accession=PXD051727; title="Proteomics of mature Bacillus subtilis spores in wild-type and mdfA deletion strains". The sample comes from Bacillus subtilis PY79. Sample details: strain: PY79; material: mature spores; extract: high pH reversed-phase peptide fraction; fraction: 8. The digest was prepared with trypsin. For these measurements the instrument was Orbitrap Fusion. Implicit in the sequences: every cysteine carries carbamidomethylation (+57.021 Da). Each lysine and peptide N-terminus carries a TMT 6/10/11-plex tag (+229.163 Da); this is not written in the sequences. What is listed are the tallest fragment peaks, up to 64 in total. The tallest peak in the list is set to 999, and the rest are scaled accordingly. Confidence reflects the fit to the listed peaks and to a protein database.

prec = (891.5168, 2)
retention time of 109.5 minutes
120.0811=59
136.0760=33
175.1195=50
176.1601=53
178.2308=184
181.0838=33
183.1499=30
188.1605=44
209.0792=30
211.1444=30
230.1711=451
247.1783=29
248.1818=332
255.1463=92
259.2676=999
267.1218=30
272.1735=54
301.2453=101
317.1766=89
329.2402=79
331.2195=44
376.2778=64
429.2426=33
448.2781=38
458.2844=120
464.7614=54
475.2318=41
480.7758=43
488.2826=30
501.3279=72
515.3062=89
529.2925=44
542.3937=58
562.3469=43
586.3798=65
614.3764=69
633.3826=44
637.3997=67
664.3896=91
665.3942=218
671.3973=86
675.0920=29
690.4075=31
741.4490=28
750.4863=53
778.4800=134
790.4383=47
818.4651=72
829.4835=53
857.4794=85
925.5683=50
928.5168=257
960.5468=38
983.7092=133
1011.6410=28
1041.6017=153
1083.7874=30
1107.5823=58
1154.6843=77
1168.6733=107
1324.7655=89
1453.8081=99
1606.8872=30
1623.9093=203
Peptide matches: {"VEGVGWAILVWAPR": "confident"}
Chemical formula: C83[13C]4H133N20[15N]O19 | Monoisotopic mass: 1781.0191 Da | Precursor error: -0.0 ppm | Explained intensity: 38% | Backbone bonds with an ion: 12 of 13 | Order not shown by the fragments: W11-A12
Identified fragments:
120.0811=59 ?
136.0760=33 ?
175.1195=50 y1
176.1601=53 ?
178.2308=184 ?
181.0838=33 ?
183.1499=30 ?
188.1605=44 ?
209.0792=30 ?
211.1444=30 ?
230.1711=451 tag ion
247.1783=29 ?
248.1818=332 ?
255.1463=92 y2-NH3
259.2676=999 ?
267.1218=30 ?
272.1735=54 y2
301.2453=101 a1
317.1766=89 ?
329.2402=79 b1
331.2195=44 ?
376.2778=64 ?
429.2426=33 ?
448.2781=38 ?
458.2844=120 b2
464.7614=54 ?
475.2318=41 ?
480.7758=43 ?
488.2826=30 ?
501.3279=72 ?
515.3062=89 b3
529.2925=44 y4
542.3937=58 ?
562.3469=43 ?
586.3798=65 a4
614.3764=69 b4
633.3826=44 ?
637.3997=67 ?
664.3896=91 ?
665.3942=218 ?
671.3973=86 b5
675.0920=29 ?
690.4075=31 ?
741.4490=28 y6
750.4863=53 ?
778.4800=134 ?
790.4383=47 ?
818.4651=72 ?
829.4835=53 a6
857.4794=85 b6
925.5683=50 y8
928.5168=257 b7
960.5468=38 ?
983.7092=133 ?
1011.6410=28 ?
1041.6017=153 b8
1083.7874=30 ?
1107.5823=58 ?
1154.6843=77 b9
1168.6733=107 y10
1324.7655=89 y12
1453.8081=99 y13
1606.8872=30 ?
1623.9093=203 ?
Likely interfering peptide: VSTICIGM[Oxidation]AASMGAFLLAAGEK/3 at m/z 891.48, with y1 376.2778, y3 562.3469, y4 633.3826, b5 790.4383, b7 960.5468, b8 1107.5823